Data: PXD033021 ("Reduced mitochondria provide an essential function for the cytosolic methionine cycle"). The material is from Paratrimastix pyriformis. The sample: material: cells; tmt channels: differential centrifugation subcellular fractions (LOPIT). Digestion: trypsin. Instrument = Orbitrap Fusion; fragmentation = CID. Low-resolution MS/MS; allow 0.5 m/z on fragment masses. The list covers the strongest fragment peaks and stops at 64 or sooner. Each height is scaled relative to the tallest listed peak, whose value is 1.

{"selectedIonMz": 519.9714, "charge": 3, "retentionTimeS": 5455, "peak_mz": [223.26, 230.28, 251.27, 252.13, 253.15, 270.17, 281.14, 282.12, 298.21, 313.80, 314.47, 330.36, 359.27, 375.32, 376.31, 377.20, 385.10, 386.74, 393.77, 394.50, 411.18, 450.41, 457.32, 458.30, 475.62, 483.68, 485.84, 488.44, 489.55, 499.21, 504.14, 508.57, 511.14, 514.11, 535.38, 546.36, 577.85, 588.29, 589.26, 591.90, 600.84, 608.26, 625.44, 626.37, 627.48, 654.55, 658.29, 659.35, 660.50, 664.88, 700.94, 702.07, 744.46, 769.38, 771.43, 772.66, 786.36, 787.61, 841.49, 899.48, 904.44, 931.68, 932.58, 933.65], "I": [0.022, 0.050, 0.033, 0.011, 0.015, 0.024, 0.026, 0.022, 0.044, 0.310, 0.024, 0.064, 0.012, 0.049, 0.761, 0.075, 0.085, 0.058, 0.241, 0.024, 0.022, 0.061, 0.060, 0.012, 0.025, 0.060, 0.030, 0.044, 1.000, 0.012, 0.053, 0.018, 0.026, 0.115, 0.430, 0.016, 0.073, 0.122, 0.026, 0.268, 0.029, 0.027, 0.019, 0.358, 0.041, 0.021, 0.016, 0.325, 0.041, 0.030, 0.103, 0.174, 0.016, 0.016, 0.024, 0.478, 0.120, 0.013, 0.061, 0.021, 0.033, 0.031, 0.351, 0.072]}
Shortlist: {"[TMT6plex]-LNMALC[Carbamidomethyl]HLK[TMT6plex]": "99%"}
Mods: a TMT 6/10/11-plex tag on the N-terminus, carbamidomethylation on C6 and a TMT 6/10/11-plex tag on K9; Chemical formula: C63[13C]8H122N16[15N]2O16S2; Share of listed intensity explained: 79%; Bond coverage: 7 of 8; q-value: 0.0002; Source protein: peptidylprolyl isomerase (PAPYR_3706, A0ABQ8UNC5); Residues: 180-188; Species: Paratrimastix pyriformis; Order taken from the database: L1-N2
Assigned peaks: 376.31 y1, 489.55 y2, 626.37 y3, 313.80 y3++, 786.36 y4, 393.77 y4++, 899.48 y5, 450.41 y5++, 485.84 y6++, 457.32 b2, 588.29 b3, 659.35 b4, 330.36 b4++, 772.66 b5, 386.74 b5++, 932.58 b6, 535.38 b7++, 591.90 b8++, 514.11 precursor-H2O+++, 377.20 y1 13C, 458.30 b2 13C, 589.26 b3 13C, 627.48 y3 13C, 660.50 b4 13C, 933.65 b6 13C